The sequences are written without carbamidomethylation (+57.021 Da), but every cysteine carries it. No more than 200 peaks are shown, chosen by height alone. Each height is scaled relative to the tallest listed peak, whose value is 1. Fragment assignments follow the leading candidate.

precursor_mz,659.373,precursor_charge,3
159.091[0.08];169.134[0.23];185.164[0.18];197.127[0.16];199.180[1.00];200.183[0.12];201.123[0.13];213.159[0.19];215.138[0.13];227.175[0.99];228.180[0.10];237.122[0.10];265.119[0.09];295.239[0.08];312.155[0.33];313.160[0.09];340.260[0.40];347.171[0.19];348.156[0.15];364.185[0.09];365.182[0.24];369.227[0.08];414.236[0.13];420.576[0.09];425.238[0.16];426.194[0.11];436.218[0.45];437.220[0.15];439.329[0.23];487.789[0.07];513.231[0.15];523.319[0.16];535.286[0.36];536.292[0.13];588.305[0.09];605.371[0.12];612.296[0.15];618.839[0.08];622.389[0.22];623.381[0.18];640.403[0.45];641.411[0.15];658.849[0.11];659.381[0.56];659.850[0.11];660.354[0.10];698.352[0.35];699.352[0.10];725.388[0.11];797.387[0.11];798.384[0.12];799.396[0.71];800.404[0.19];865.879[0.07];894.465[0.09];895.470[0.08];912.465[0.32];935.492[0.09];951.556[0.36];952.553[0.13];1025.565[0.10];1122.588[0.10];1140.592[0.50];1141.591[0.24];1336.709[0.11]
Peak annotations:
y6 799.396
y7 912.465
y8 1025.565
y9 1140.592
y11 1336.709
b2 227.175
b3 340.260
b4 439.329
b6 640.403
b9 951.556
y7-H2O 894.465
y9-H2O 1122.588
b6-H2O 622.389
b6-NH3 623.381
a2 199.180
internal PV-CO 169.134
internal IV-CO 185.164
internal PV 197.127
internal IV 213.159
internal LT 215.138
internal TY-CO 237.122
internal TY 265.119
internal PVD 312.155
internal IVSN 414.236
internal PVDI 425.238
imm. W 159.091
a2 13C 200.183
b2 13C 228.180
internal PVD 13C 313.160
b6 13C 641.411
y6 13C 800.404
y7-H2O 13C 895.470
b9 13C 952.553
y9 13C 1141.591
Best hit: LLIVSNPVDILTYMAWK (prob. 0.90)
PTMs: none | Formula: C94H150N20O24S | Calculated mass: 1975.0853 Da | Explained intensity: 64% | Backbone bonds with an ion: 8 of 16 | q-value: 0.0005 | Organism: Cricetulus griseus | Neutral mass: 1975.097 Da | Order taken from the database: S5-N6, P7-V8, T12-K17

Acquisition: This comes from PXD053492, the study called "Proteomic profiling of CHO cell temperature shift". This sample is of Cricetulus griseus origin. Experimental condition: strain: CHO-K1 (monoclonal antibody producing); material: cells; medium: SFM-II; treatment: 37 °C (no shift). The digestion used trypsin. Measured on Orbitrap Eclipse (HCD).